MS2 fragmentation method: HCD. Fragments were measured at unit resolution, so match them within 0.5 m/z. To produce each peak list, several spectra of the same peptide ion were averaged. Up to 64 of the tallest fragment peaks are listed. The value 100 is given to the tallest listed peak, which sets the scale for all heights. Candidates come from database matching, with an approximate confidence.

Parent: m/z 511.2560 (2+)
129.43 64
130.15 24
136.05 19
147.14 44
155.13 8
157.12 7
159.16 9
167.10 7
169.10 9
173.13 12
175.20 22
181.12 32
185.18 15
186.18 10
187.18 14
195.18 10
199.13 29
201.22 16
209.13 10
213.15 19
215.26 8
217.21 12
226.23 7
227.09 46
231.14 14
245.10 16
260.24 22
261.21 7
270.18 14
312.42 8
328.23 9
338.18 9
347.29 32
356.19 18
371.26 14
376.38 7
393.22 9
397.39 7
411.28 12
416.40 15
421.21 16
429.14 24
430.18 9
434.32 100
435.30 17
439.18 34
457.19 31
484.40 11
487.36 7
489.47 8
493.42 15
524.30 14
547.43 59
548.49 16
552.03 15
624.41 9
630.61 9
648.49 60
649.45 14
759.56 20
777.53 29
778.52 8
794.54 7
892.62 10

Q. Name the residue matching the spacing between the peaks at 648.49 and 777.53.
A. The two peaks differ by 129.04; this matches glutamate (E), residue mass 129.04.

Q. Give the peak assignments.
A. y1-NH3 130.15, y1 147.14, a2 217.21, b2-H2O 227.09, b2 245.10, y2 260.24, y3 347.29, b3-H2O 356.19, y4 434.32, y4 13C 435.30, b4-H2O 457.19, y5 547.43, y5 13C 548.49, y6 648.49, y6 13C 649.45, y7 777.53, y7 13C 778.52, y8 892.62

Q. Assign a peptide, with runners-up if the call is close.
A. EDETLSSIK (confidence 0.99)

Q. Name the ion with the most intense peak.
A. At m/z 434.32: y4, corresponding to the last 4 residues (SSIK), charge 1+.